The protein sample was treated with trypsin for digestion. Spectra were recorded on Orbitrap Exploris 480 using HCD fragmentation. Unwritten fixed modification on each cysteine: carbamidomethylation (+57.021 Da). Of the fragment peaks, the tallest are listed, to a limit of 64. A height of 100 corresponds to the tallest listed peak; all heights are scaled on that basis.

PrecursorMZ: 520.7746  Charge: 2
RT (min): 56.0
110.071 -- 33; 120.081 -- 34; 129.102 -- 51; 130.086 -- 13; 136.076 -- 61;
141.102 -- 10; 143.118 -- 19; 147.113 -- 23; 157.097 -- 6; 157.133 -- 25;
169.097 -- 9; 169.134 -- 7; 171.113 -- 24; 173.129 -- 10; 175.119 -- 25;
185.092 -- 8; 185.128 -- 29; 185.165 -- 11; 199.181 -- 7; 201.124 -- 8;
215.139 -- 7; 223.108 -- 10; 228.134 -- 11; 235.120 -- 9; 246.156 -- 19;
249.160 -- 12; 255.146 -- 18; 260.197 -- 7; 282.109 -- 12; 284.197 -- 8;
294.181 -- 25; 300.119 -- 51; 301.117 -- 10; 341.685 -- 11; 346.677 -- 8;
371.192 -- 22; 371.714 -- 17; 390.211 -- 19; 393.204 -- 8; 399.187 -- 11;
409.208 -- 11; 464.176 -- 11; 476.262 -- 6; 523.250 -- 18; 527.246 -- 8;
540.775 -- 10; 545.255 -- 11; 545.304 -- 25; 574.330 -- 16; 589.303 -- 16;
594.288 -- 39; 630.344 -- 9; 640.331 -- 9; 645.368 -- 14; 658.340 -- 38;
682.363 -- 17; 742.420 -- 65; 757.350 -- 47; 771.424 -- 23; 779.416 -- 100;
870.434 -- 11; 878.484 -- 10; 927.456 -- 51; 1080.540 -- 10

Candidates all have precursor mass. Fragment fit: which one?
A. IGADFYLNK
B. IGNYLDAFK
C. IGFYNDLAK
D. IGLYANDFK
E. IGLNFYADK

D
Ion types: b and y; matched: 4 for A, 5 for B, 4 for C, 10 for D and 8 for E.

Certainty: 0.99
Interpreted peaks: 136.08 = imm Y; 129.10 = y1-H2O+; 927.46 = y8+; 757.35 = y6+; 594.29 = y5+; 120.08 = imm F; 294.18 = y2+; 171.11 = b2+; 147.11 = y1+; 143.12 = a2+; 523.25 = y4+; 130.09 = y1-NH3+; 870.43 = y7+; 409.21 = y3+; 464.18 = YAND internal; 284.20 = b3+